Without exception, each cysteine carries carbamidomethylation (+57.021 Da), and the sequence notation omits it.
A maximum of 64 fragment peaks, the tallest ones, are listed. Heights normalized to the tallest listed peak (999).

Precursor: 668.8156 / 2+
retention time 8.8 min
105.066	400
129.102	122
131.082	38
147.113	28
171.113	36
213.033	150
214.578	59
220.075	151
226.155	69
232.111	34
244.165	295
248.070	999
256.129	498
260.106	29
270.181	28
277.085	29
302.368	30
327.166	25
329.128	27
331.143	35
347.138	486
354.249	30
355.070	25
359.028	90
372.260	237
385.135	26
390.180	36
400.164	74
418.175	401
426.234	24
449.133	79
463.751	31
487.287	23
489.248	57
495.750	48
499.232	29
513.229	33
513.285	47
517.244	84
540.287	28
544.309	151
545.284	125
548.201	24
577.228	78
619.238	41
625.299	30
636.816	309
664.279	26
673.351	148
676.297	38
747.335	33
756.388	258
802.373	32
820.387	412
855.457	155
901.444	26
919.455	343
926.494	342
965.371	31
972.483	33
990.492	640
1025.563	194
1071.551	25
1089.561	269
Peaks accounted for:
y1 +K	147.11
y2 +P	244.17
y3 +K	372.26
y4 +D	487.29
y5 +G	544.31
y6 +E	673.35
y7 +M(ox)	820.39
y8 +V	919.46
y9 +A	990.49
y9++	495.75
y10 +V	1089.56
y10++	545.28
y11++ +C	625.30
b2 +SC	248.07
b3 +V	347.14
b4 +A	418.18
b5 +V	517.24
b6 +M(ox)	664.28
b9 +EGD	965.37
y1-H2O	129.10
y2-H2O	226.16
y3-H2O	354.25
y7-CH4SO	756.39
y7-H2O	802.37
y8-CH4SO	855.46
y8-H2O	901.44
y9-CH4SO	926.49
y9-H2O	972.48
y9-CH4SO++	463.75
y10-CH4SO	1025.56
y10-H2O	1071.55
y10-CH4SO++	513.29
b3-H2O	329.13
b4-H2O	400.16
b5-H2O	499.23
a2	220.08
a4	390.18
a5	489.25
precursor-CH4SO++	636.82
int VA	171.11
int CV-CO	232.11
int CV	260.11
int VAV	270.18
int M(ox)E	277.09
int CVA	331.14
int M(ox)EGD	449.13
Candidate: SCVAVM(ox)EGDKPK (0.99)
PTMs: oxidation on M6 | Elemental formula: C54H93N15O20S2 | Precursor error: +0.3 ppm | From protein: Chaperone protein DnaK (dnaK, O32482) | Protein positions: 14-25 | Observed mass: 1335.617 Da | Termini: one end was not made by the enzyme | Stretches of unproven order: none

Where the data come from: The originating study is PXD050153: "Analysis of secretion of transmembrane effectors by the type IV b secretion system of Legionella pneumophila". Sampled organism(s): Legionella pneumophila. The proteins had been digested by trypsin. Mass spectrometer: Q Exactive. Fragmentation method: HCD.